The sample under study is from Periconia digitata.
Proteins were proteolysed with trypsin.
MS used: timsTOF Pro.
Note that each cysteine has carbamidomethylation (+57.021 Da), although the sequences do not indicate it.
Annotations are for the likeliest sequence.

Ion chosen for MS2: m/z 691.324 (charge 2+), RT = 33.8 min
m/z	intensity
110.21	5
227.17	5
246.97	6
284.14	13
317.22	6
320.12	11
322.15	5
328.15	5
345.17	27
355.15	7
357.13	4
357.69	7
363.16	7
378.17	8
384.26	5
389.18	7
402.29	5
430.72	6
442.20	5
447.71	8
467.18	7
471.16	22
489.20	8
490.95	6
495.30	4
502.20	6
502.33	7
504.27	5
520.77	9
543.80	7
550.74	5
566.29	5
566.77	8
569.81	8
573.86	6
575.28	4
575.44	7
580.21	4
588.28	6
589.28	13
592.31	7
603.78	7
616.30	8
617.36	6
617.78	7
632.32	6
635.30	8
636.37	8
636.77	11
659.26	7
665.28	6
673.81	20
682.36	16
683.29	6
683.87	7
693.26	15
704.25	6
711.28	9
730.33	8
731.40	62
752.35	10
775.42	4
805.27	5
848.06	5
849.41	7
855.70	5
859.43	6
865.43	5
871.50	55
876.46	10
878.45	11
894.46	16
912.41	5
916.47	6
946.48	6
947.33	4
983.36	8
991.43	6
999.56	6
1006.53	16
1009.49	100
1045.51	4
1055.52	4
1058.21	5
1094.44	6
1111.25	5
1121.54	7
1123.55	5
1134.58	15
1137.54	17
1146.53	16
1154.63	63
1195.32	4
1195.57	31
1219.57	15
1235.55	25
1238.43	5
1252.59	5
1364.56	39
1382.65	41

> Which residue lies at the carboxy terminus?
Arginine, symbol R.

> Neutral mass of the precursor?
Neutral mass = 2 × (m/z − 1.00728) = 1380.633 Da.

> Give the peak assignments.
502.33 is y4 | 617.36 is y5 +D | 731.40 is y7 +GG | 894.46 is y8 +Y | 1009.49 is y9 +D | 1195.57 is y10 +W | 1094.44 is b9 | 384.26 is y3-NH3 | 357.69 is y7-NH3++ | 876.46 is y8-H2O | 589.28 is y10-H2O++ | 355.15 is b2-H2O | 345.17 is a2

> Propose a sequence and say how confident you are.
WWDYGGDTIIR
Certainty: 99%

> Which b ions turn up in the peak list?
b9.

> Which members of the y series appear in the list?
y4, y5, y7, y8, y9 and y10.

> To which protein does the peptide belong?
L-type lectin-like domain-containing protein (PDIGIT_LOCUS7586, A0A9W4UEJ1), residues 5 to 15.

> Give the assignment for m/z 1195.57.
The peak at m/z 1195.57 is y10: the last 10 residues (WDYGGDTIIR), charge 1+.